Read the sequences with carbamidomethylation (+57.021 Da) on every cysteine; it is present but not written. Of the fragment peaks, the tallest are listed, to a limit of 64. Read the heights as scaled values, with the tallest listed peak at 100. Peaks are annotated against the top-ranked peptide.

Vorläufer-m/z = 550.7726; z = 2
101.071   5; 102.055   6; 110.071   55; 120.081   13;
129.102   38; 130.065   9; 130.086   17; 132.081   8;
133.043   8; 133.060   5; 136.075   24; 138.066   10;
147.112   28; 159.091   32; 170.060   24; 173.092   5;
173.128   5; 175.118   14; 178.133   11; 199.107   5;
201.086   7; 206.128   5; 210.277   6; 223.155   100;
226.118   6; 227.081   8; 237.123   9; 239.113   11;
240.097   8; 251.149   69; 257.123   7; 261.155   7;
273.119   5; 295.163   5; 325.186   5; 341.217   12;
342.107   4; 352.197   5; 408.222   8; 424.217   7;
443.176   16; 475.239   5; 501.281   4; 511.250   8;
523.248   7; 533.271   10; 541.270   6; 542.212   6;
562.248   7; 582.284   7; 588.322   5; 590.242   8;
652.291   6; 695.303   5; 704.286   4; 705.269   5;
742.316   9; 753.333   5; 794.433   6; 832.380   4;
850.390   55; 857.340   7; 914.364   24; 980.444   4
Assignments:
147.112 → y1
261.155 → y2
408.222 → y3
523.248 → y4
652.291 → y5
753.333 → y6
850.390 → y7
251.149 → b2
129.102 → y1-H2O
130.086 → y1-NH3
832.380 → y7-H2O
223.155 → a2
199.107 → internal-PT
443.176 → internal-PTED
590.242 → internal-PTEDF
704.286 → internal-PTEDFN
102.055 → imm E
110.071 → imm H
120.081 → imm F
Best hit: HLPTEDFNK
P(correct): 99%
Modifications: none; Error: +0.7 ppm; Bonds covered: 7 of 8; From protein: Protein diaphanous homolog 2-like isoform X1 (LOC116294643, A0A6P8HZV1); Location: 70-78; Residues the ladder does not order: H1-L2

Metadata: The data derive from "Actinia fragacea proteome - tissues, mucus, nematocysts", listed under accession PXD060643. The sample analysed here came from Actinia fragacea. Recorded for this sample: material: nematocysts; extract: SDT buffer protein extract, trypsin digest. Proteins were subjected to digestion with trypsin. Spectra were acquired on Q Exactive HF.